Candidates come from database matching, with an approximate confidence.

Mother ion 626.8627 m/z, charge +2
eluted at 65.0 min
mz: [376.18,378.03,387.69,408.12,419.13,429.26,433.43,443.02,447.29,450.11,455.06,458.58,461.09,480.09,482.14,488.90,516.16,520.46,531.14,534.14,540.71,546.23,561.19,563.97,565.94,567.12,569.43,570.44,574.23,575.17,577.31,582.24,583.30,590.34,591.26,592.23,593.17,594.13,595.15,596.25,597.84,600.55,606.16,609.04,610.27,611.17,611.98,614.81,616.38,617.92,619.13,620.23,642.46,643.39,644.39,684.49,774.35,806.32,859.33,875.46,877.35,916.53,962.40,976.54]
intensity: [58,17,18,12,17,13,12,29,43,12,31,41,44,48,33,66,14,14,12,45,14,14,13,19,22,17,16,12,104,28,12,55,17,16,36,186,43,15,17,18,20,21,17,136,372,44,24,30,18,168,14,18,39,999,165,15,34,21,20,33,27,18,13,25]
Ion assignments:
376.18  y1
447.29  y2
488.90  y7(2+)
582.24  a5
592.23  b5-H2O
593.17  b5-H2O iso1
610.27  b5
611.17  b5 iso1
617.92  precursor-H2O(2+)
643.39  y4
644.39  y4 iso1
774.35  y5
806.32  b7
875.46  y6
877.35  b8
976.54  y7
Candidate: LYTTMPVAK(tmt)
P(correct): 99%
Elemental formula: C55[13C]4H98N11[15N]O15S
Source protein: Eukaryotic translation initiation factor 3 subunit L (EIF3L, Q9Y262)
Organism: Homo sapiens

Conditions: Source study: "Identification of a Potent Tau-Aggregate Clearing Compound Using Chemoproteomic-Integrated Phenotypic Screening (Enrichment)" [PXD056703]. Source species: Homo sapiens. Conditions of this sample: strain: SH-SY5Y; material: cell lysate; extract: streptavidin enrichment of probe-labelled proteins. Protease for the digest: trypsin. The instrument was Orbitrap Fusion Lumos, and the fragmentation method was CID. Fragment tolerance: 0.5 m/z.